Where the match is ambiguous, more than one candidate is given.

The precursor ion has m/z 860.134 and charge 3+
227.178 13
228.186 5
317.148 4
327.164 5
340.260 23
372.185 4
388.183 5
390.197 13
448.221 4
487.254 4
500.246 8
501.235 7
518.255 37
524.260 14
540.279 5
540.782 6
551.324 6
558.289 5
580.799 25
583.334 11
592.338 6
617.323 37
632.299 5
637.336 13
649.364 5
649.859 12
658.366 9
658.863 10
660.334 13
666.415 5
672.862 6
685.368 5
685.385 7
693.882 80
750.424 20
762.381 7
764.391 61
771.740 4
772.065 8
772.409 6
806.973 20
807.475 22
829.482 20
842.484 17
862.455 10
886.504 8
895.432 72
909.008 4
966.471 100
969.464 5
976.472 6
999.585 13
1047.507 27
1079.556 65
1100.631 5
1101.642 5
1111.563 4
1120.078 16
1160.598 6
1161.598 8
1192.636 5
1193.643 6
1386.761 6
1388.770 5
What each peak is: 390.197 -> y3 | 518.255 -> y4 | 617.323 -> y5 | 764.391 -> y6 | 895.432 -> y7 | 448.221 -> y7^2+ | 966.471 -> y8 | 1079.556 -> y9 | 540.279 -> y9^2+ | 1192.636 -> y10 | 1120.078 -> y20^2+ | 227.178 -> b2 | 340.260 -> b3 | 666.415 -> b6 | 829.482 -> b7 | 886.504 -> b8 | 999.585 -> b9 | 1100.631 -> b10 | 1386.761 -> b13 | 372.185 -> y3-H2O | 500.246 -> y4-H2O | 501.235 -> y4-NH3 | 1111.563 -> y20-NH3^2+ | 327.164 -> internal PTQ | 388.183 -> internal TTNA | 660.334 -> internal PTQYGI | 540.782 -> y9^2+ iso1 | 1101.642 -> b10 iso1 | 1193.643 -> y10 iso1
Ranking:
1. LIIPTQYGITTNAIIAMFVQQDK, probability 0.99
Elemental formula: C118H192N28O34S
Monoisotopic mass: 2577.3876 Da
Bonds covered: 15 of 22
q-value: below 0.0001
Precursor neutral mass: 2577.380 Da
Residues whose order the peaks leave open: P4-Q6, T11-A13, Q21-K23

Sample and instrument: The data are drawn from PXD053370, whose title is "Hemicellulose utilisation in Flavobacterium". Material from Flavobacterium sp. F52 was analysed. Conditions of this sample: strain: DSM2064 (UW101); material: whole cells; medium: minimal A medium with xyloglucan. The peptides result from digestion with trypsin. Spectrometer: Orbitrap Fusion.